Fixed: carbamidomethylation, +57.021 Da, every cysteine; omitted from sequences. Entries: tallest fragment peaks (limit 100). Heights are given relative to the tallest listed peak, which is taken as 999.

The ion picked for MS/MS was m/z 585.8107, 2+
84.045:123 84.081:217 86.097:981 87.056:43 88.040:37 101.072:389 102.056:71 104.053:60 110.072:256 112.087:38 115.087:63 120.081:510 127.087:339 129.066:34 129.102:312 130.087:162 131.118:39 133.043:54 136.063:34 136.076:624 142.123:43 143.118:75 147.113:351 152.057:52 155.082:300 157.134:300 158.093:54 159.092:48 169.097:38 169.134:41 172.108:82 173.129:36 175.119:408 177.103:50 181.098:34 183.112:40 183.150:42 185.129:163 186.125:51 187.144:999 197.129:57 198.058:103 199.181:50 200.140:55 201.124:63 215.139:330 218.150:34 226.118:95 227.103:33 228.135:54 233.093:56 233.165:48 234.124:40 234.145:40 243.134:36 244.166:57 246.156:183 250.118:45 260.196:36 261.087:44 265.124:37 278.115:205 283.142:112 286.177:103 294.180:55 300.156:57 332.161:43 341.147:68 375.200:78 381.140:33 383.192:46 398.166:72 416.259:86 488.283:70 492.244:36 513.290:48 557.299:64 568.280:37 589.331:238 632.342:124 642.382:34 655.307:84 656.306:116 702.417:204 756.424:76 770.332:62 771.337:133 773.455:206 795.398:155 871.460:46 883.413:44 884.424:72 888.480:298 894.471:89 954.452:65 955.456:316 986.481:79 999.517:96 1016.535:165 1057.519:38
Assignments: 175.119 is y1 +R, 246.156 is y2 +A, 375.200 is y3 +E, 488.283 is y4 +L, 589.331 is y5 +T, 702.417 is y6 +L, 773.455 is y7 +A, 888.480 is y8 +D, 1016.535 is y9 +Q, 557.299 is y10(2+) +P, 155.082 is b2 +GP, 283.142 is b3 +Q, 398.166 is b4 +D, 158.093 is y1-NH3, 756.424 is y7-NH3, 871.460 is y8-NH3, 999.517 is y9-NH3, 381.140 is b4-NH3, 127.087 is a2, 286.177 is internal ALT, 300.156 is internal DAL, 341.147 is internal PQD, 84.045 is immonium E-H2O, 86.097 is immonium L/I, 88.040 is immonium D, 101.072 is immonium Q, 102.056 is immonium E, 112.087 is immonium R-NH3
Peptide matches: {"GPQDALTLEAR": "confident"}
Elemental formula: C49H83N15O18
Precursor error: +2.4 ppm
Share of listed intensity explained: 38%
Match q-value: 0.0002
Source protein: Sema domain-containing protein (plx-1, U4PRY7)
Stretches of unproven order: none

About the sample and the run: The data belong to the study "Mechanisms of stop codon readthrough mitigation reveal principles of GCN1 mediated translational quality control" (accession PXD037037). Species in the dataset: Caenorhabditis elegans and Homo sapiens. Proteins were digested with trypsin. For these measurements the instrument was Q Exactive HF and fragmentation was done by HCD.